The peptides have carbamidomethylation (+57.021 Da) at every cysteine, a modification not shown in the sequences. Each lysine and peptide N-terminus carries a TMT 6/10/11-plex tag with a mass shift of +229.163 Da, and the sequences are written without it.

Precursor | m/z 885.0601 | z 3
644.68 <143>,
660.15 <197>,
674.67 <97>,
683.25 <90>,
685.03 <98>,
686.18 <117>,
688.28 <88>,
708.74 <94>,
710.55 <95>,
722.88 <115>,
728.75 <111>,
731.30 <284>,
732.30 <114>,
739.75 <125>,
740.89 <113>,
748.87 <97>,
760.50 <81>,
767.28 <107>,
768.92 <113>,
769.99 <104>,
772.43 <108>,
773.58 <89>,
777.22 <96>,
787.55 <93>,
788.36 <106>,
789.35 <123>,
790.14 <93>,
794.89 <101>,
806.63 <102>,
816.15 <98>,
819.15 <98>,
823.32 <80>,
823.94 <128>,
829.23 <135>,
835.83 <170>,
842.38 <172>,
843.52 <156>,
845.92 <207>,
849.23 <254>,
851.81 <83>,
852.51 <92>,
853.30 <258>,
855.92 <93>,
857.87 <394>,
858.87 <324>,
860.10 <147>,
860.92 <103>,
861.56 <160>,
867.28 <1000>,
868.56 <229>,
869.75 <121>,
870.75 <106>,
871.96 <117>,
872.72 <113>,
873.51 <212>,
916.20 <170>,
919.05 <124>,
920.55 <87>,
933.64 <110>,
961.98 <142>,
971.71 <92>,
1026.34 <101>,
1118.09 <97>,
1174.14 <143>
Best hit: SSANAAGGANSGGGSSGGASGGGGGTDQDR (prob. 90%)
Formula: C96[13C]4H162N37[15N]O47; Theoretical neutral mass: 2652.1559 Da; Mass error: +1.0 ppm; Bond coverage: 6 of 29; From protein: Transcription factor SOX-3 (SOX3, P41225); Organism: Homo sapiens; Residues whose order the peaks leave open: S1-A5, G7-A9, N10-G14, S16-S20, G21-R30
Matched peaks: 919.05 y10, 683.25 y16 2+, 961.98 y24 2+, 660.15 b5, 916.20 b9, 688.28 b15 2+

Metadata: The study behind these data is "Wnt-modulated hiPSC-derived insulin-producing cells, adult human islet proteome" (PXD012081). Species of origin: Homo sapiens. Conditions of this sample: run type: fraction series; material: hiPSC-derived pancreatic endocrine cells and adult pancreatic islets (mixed in TMT pool); extract: basic pH reversed-phase peptide fraction. Enzymatic digestion was performed using trypsin. These are CID spectra acquired on Orbitrap Fusion. Expect fragment mass errors of up to 0.5 m/z.